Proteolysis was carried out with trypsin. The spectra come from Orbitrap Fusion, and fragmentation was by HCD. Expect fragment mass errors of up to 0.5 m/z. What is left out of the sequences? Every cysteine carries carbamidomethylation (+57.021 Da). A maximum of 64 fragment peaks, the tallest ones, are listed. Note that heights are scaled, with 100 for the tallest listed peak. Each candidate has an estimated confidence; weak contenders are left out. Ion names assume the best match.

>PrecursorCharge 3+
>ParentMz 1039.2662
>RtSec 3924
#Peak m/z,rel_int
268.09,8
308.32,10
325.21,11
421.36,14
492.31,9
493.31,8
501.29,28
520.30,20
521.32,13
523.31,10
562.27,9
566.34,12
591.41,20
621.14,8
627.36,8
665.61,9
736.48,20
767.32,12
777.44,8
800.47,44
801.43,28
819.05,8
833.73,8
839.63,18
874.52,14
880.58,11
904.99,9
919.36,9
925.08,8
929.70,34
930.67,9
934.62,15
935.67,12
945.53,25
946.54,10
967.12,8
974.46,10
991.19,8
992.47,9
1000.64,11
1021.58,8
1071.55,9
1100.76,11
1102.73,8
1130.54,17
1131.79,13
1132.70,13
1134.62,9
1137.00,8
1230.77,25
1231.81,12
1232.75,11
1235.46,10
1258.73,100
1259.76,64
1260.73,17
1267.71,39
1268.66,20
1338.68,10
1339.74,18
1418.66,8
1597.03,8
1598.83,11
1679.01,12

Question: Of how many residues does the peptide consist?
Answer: Length: 31 residues.

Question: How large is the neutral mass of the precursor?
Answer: 3114.777 Da = 3 × (m/z − 1.00728).

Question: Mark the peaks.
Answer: 325.21 b3, 501.29 y4, 566.34 b6, 736.48 b8, 800.47 y7, 801.43 y7 iso1, 880.58 b18-18^2, 925.08 b19^2, 929.70 y18^2, 934.62 b10, 1000.64 y9, 1071.55 y10, 1102.73 a12, 1230.77 a13, 1258.73 b13, 1259.76 b13 iso1, 1267.71 y12, 1268.66 y12 iso1, 1338.68 y13, 1679.01 b17

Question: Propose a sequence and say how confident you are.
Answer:
1) RAPAVAVAPTPVQPPIIVAPVATVPAMPQEK 0.99

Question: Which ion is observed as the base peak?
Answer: For m/z 1258.73, the assignment is b13: the first 13 residues (RAPAVAVAPTPVQ), charge 1+.